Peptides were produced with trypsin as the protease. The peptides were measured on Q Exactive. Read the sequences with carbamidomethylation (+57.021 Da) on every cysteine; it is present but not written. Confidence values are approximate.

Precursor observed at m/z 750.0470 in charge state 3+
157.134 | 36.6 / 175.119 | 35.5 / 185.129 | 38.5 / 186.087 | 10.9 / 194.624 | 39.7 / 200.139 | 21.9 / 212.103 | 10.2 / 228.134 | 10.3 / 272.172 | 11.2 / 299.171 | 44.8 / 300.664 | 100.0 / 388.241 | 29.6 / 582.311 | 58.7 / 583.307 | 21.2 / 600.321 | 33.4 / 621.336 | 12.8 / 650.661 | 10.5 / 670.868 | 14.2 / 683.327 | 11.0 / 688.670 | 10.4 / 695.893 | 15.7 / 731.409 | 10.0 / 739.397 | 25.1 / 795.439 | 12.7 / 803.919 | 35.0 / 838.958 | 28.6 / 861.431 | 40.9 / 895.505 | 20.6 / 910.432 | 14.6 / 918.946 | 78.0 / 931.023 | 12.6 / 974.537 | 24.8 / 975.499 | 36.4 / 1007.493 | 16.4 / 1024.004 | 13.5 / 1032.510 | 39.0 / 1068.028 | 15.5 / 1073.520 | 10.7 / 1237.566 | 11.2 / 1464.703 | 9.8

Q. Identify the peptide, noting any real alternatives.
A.
1. LANLDDEHVLALQTDPDGRR - 99%

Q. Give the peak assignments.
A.
157.13 a2
175.12 y1
185.13 b2
186.09 internal AN
194.62 y3^2
200.14 internal NL-28
228.13 internal NL
299.17 b3
300.66 y5^2
388.24 y3
582.31 y5-18
600.32 y5
621.34 y11^2
650.66 y17^3
670.87 y12^2
739.40 y13^2
803.92 y14^2
861.43 y15^2
910.43 y16-17^2
918.95 y16^2
1024.00 y18-17^2
1032.51 y18^2
1068.03 y19^2